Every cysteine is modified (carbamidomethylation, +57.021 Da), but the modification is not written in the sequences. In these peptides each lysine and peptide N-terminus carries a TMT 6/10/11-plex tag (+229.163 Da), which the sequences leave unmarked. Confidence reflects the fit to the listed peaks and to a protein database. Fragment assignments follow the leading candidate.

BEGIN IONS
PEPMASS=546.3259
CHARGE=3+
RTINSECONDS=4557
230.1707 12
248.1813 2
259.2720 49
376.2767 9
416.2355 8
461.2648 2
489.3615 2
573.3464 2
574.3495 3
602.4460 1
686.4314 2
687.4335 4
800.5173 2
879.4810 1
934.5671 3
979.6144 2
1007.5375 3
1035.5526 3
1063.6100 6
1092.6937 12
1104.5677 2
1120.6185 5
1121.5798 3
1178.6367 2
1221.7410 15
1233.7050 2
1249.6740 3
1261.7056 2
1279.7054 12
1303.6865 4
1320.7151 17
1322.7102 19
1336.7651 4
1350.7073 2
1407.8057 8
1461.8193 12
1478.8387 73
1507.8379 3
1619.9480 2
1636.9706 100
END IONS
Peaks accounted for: -
Best hit: unknown

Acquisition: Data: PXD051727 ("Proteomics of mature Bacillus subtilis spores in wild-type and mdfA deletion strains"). Sample organism: Bacillus subtilis PY79. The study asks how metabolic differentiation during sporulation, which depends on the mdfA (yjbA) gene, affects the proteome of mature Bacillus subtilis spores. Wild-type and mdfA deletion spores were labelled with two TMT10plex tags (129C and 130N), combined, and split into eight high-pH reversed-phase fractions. Recorded for this sample: strain: PY79; material: mature spores; extract: high pH reversed-phase peptide fraction; fraction: 4. The digestion used trypsin. Mass spectrometer: Orbitrap Fusion.